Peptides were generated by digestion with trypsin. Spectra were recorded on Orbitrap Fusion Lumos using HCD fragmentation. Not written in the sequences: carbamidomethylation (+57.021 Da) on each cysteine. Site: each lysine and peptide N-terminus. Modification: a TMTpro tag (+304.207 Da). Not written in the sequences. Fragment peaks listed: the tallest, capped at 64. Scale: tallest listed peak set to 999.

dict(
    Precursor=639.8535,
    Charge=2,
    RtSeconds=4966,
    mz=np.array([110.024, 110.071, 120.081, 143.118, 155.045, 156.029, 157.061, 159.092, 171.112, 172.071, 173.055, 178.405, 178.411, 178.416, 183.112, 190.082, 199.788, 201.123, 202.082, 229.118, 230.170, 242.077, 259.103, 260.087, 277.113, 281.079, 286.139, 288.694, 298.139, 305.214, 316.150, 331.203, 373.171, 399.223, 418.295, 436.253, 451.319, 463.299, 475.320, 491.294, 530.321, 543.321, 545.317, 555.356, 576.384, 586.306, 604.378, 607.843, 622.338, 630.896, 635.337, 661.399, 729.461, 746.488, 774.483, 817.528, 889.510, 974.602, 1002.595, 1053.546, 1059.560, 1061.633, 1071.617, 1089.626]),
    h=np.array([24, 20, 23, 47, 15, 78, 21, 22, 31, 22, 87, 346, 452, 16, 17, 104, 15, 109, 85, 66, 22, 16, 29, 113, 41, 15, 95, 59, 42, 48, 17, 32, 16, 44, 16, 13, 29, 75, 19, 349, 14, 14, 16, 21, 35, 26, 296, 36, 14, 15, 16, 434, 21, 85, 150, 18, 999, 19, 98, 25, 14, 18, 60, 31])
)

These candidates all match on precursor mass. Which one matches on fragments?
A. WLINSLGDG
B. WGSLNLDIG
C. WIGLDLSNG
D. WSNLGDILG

C

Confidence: almost certain, 99%
Fragment matches: 190.08 y2 | 277.11 y3 | 491.29 b1 | 604.38 b2 | 661.40 b3 | 774.48 b4 | 889.51 b5 | 1002.60 b6 | 1089.63 b7 | 172.07 y2-H2O | 173.06 y2-NH3 | 259.10 y3-H2O | 260.09 y3-NH3 | 373.17 y4-NH3 | 1071.62 b7-H2O | 463.30 a1 | 576.38 a2 | 746.49 a4 | 974.60 a6 | 1061.63 a7 | 143.12 internal-IG-CO | 171.11 internal-IG | 183.11 internal-LS-H2O | 201.12 internal-LS | 202.08 internal-SN | 229.12 internal-LD | 286.14 internal-GLD | 298.14 internal-DLS-H2O | 316.15 internal-DLS | 399.22 internal-IGLD | 159.09 Imm-W | 305.21 tag ion